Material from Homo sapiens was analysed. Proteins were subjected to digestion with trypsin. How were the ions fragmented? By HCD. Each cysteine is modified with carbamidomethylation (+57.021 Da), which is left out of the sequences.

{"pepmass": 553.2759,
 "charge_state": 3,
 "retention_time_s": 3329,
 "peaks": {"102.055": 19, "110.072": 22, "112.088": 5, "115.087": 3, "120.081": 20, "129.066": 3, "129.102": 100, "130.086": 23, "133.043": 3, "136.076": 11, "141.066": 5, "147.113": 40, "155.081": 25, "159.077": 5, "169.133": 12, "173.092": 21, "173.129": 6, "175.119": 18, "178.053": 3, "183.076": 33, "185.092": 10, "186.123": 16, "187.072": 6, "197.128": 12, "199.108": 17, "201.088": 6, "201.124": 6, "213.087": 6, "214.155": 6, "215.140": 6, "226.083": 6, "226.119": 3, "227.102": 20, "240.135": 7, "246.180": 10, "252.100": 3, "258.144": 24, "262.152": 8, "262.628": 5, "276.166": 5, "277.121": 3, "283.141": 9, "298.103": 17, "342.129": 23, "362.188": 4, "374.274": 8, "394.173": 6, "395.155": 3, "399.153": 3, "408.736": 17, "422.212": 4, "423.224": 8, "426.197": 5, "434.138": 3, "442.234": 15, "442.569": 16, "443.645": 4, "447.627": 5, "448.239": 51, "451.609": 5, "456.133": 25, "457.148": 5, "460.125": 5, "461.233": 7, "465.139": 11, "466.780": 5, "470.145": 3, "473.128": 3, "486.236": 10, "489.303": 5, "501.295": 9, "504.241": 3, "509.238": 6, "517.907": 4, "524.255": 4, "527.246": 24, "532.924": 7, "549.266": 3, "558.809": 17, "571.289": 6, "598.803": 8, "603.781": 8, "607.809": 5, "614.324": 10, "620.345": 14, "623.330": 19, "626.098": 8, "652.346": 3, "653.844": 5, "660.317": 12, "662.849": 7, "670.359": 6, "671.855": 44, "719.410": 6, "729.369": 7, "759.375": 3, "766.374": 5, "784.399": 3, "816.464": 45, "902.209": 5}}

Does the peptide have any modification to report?
Negative.

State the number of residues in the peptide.
It contains 15 residues.

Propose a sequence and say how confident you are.
1. EADPEDGKPVMDKVK: near certain

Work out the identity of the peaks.
y1 (147.113), y2 (246.180), y3 (374.274), y4 (489.303), y5 (620.345), y6 (719.410), y7 (816.464), y7(2+) (408.736), y9(2+) (501.295), y10(2+) (558.809), y11(2+) (623.330), y12(2+) (671.855), y12(3+) (448.239), y13(2+) (729.369), b2 (201.088), y1-H2O (129.102), y1-NH3 (130.086), y11-H2O(2+) (614.324), y12-H2O(2+) (662.849), b2-H2O (183.076), b3-H2O (298.103), b4-H2O (395.155), a1 (102.055), a2 (173.092), internal DPE (342.129), internal PEDG (399.153), internal PEDGK (527.246), internal PVMDK (571.289), internal PVMDKV (670.359)